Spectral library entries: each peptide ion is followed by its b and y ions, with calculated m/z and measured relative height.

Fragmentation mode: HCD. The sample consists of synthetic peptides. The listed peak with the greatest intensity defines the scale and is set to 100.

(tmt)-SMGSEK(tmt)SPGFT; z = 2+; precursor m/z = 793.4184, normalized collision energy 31
267.134	4	y2+
317.202	23	b1+
421.208	21	y4+
448.243	17	b2+
505.264	7	b3+
508.240	5	y5+
539.802	36	b6++
583.318	98	b7++
592.296	9	b4+
635.321	12	y10++
660.355	55	b9++
721.339	22	b5+
733.889	100	b10++
865.498	17	y6+
994.541	5	y7+
1078.597	8	b6+
1081.573	7	y8+
1138.594	17	y9+
1165.629	17	b7+
1269.635	13	y10+

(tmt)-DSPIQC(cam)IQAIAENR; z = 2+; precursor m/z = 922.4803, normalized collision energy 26
175.119	13	y1+
289.162	57	y2+
345.197	100	b1+
418.204	10	y3+
432.229	67	b2+
489.242	33	y4+
642.366	33	b4+
673.363	15	y6+
750.385	23	y13++
770.425	30	b5+
801.421	14	y7+
930.455	11	b6+
1043.539	32	b7+
1074.536	34	y9+
1171.598	12	b8+
1202.595	28	y10+
1355.719	53	b10+
1412.731	61	y12+
1426.756	15	b11+
1499.763	91	y13+
1555.799	44	b12+
1669.842	12	b13+

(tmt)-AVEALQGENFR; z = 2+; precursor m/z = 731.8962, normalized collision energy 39
175.119	53	y1+
301.207	85	b1+
322.187	13	y2+
400.276	36	b2+
436.230	38	y3+
529.318	74	b3+
565.273	4	y4+
600.355	100	b4+
622.294	18	y5+
713.440	55	b5+
750.353	16	y6+
841.498	23	b6+
863.437	15	y7+
898.520	10	b7+
934.474	28	y8+
1027.562	6	b8+
1063.517	14	y9+
1141.605	4	b9+
1162.585	22	y10+
1288.673	7	b10+

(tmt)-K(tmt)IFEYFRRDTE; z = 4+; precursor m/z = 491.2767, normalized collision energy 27
148.060	6	y1+
249.108	4	y2+
294.218	6	b1++
350.760	9	b2++
424.294	13	b3++
481.624	4	b7+++
488.815	100	b4++
493.738	75	y7++
520.236	3	y4+
533.657	3	b8+++
570.347	12	b5++
572.000	4	b9+++
631.794	2	y9++
688.336	7	y10++

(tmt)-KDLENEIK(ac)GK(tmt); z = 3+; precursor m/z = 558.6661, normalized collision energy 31
302.205	18	y3++
358.747	7	y4++
376.276	41	y1+
415.234	5	b5++
433.297	100	y2+
473.292	17	b2+
479.756	18	b6++
586.376	18	b3+
601.353	3	y8++
603.403	82	y3+
649.861	3	b9++
658.867	8	y9++
715.419	24	b4+
716.487	14	y4+
829.462	7	b5+
958.504	19	b6+
1071.588	6	b7+
1088.615	14	y7+

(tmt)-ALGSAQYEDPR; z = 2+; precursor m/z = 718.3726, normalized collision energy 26
175.119	1	y1+
272.172	100	y2+
301.207	1	b1+
414.291	1	b2+
757.441	1	b6+
1049.547	2	b8+
1164.573	83	b9+

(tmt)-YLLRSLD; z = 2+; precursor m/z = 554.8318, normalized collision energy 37
134.045	7	y1+
247.129	15	y2+
388.255	93	b4++
393.234	50	b1+
431.771	73	b5++
488.313	48	b6++
490.262	6	y4+
506.318	100	b2+
603.346	14	y5+
619.402	51	b3+
716.430	37	y6+

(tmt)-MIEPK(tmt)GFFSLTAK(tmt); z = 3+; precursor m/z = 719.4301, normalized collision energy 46
361.211	100	b1+
376.276	38	y1+
447.313	31	y2+
474.295	49	b2+
529.328	7	b5++
548.361	31	y3+
557.838	6	b6++
603.337	59	b3+
661.445	11	y4+
700.390	4	b4+
704.907	7	b8++
728.950	2	y9++
748.477	18	y5+
777.476	7	y10++
841.998	3	y11++
895.545	11	y6+
1042.613	3	y7+
1099.635	12	y8+
1261.738	2	b7+

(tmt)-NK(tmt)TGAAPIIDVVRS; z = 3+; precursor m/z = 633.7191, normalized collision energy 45
262.151	14	y2+
344.213	21	b1+
351.239	8	b2++
401.763	13	b3++
430.274	49	b4++
460.288	91	y4+
465.792	68	b5++
501.311	100	b6++
549.837	23	b7++
575.315	16	y5+
606.379	34	b8++
662.921	5	b9++
688.399	18	y6+
720.435	28	b10++
801.483	12	y7+
819.503	7	b12++
859.540	6	b4+
898.536	23	y8+
930.577	10	b5+
969.573	7	y9+
1001.614	8	b6+
1040.610	3	y10+
1097.631	8	y11+
1198.679	5	y12+

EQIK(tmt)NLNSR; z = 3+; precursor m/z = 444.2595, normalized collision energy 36
175.119	100	y1+
258.108	12	b2+
262.151	11	y2+
376.194	27	y3+
480.793	46	y6++
489.278	21	y4+
537.335	37	y7++
601.364	8	y8++
603.321	39	y5+
728.450	4	b4+